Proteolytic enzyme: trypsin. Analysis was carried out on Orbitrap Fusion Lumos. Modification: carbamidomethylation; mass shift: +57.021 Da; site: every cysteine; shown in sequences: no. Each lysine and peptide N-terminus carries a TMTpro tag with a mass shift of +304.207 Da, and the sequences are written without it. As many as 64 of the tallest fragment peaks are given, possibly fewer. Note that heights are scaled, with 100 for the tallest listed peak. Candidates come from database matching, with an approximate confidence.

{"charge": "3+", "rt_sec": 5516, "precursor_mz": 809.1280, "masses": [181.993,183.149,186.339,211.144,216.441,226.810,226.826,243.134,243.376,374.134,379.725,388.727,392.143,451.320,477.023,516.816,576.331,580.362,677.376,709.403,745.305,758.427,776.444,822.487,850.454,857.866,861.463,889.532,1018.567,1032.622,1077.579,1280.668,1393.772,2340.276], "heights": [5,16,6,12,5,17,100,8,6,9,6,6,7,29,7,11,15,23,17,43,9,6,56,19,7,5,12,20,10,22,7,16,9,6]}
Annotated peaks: 183.149 is int LP-28, 211.144 is int LP, 243.134 is int IE, 374.134 is int EFD-18, 392.143 is int EFD, 451.320 is y1, 516.816 is y6^2, 576.331 is b3, 580.362 is y2, 677.376 is b4, 709.403 is y3, 758.427 is b5-18, 776.444 is b5, 822.487 is y4, 889.532 is b6, 1018.567 is b7, 1032.622 is y6, 1280.668 is b9, 1393.772 is b10
Proposed peptide: VGDTVIEFDLPLLEEK
Posterior probability: 99%
Modifications: only the fixed ones
Calculated monoisotopic mass: 2424.3649 Da
Error: -1.1 ppm
Intensity explained: 63%
Bonds covered: 11 of 15
Observed mass: 2424.362 Da
Stretches of unproven order: V1-D3, F8-D9, P11-L12